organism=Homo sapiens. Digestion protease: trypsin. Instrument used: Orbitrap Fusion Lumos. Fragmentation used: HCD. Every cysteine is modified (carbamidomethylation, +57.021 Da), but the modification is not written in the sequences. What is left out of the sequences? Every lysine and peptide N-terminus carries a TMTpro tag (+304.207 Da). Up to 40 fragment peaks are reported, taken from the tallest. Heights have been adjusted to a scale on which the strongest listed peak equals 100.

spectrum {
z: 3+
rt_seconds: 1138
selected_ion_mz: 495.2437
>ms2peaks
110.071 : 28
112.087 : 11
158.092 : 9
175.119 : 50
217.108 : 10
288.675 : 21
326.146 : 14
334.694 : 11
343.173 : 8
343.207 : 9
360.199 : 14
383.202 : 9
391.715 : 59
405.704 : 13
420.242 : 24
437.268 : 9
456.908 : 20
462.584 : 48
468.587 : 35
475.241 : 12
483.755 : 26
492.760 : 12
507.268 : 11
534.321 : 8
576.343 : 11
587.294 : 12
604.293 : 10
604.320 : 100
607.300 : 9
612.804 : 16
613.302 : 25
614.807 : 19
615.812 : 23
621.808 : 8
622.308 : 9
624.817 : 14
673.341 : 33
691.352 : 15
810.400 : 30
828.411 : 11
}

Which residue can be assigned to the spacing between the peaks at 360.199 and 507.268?
The distance between the peaks is 147.069, which fits the residue mass of phenylalanine (F), 147.068.

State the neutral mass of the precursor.
From (m/z − 1.00728) × 3 we get 1482.709 Da.

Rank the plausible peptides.
* DRHS(+79.97)PFGQR, probability 99%

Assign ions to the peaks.
110.071 Imm-H | 112.087 Imm-R-NH3 | 158.092 y(1)-NH3 | 175.119 y(1) | 288.675 b(2)(2+) | 343.173 y(3)-NH3 | 360.199 y(3) | 391.715 b(4)-H3PO4(2+) | 405.704 y(7)-H3PO4(2+) | 420.242 b(1) | 462.584 prec-H3PO4(3+) | 483.755 y(8)-H3PO4(2+) | 507.268 y(4) | 576.343 b(2) | 587.294 y(5)-NH3 | 604.320 y(5) | 673.341 y(6)-H3PO4 | 810.400 y(7)-H3PO4

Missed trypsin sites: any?
Yes; the enzyme missed 1, after R2.

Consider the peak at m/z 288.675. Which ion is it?
The ion at m/z 288.675 is b(2)(2+), corresponding to the first 2 residues (DR), charge 2+.

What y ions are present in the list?
y1, y3, y4 and y5.

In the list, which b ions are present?
b1 and b2.